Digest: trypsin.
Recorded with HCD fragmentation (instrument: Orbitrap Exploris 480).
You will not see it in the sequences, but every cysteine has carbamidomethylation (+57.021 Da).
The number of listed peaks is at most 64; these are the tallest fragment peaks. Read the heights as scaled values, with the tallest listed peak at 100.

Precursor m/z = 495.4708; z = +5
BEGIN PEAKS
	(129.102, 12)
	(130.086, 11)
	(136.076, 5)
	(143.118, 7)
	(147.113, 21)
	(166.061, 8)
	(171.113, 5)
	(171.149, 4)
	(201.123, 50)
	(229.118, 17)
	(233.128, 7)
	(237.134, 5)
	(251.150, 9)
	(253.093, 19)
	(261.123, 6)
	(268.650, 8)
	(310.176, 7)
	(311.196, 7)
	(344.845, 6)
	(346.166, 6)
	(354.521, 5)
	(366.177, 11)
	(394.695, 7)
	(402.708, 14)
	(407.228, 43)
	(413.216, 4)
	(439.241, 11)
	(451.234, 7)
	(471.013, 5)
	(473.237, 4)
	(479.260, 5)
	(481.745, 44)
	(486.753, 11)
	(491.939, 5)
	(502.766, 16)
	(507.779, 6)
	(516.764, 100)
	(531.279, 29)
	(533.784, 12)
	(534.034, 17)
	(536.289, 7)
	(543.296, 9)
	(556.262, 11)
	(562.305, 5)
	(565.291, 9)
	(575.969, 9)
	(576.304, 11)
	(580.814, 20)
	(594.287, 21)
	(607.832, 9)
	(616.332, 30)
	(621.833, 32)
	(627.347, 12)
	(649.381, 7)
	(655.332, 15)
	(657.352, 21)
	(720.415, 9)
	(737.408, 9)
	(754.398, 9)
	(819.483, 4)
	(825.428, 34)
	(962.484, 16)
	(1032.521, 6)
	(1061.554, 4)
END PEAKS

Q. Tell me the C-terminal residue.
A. K (lysine).

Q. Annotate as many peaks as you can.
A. 147.113 -> y1; 310.176 -> y2; 407.228 -> y3; 825.428 -> y6; 413.216 -> y6²⁺; 962.484 -> y7; 481.745 -> y7²⁺; 1061.554 -> y8; 531.279 -> y8²⁺; 354.521 -> y8³⁺; 580.814 -> y9²⁺; 616.332 -> y10²⁺; 627.347 -> y17³⁺; 229.118 -> b2; 479.260 -> b4; 594.287 -> b5; 1032.521 -> b10; 516.764 -> b10²⁺; 344.845 -> b10³⁺; 565.291 -> b11²⁺; 621.833 -> b12²⁺; 657.352 -> b13²⁺; 129.102 -> y1-H2O; 130.086 -> y1-NH3; 473.237 -> y7-NH3²⁺; 201.123 -> a2; 143.118 -> internal AV-CO; 171.113 -> internal AV; 233.128 -> internal PY-CO; 237.134 -> internal VH; 251.150 -> internal IH; 253.093 -> internal HD; 261.123 -> internal PY; 366.177 -> internal IHD; 439.241 -> internal PGRGA; 556.262 -> internal HFRD; 136.076 -> imm. Y

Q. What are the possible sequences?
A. DIIHDPGRGAPLAVVHFRDPYK, probability 90%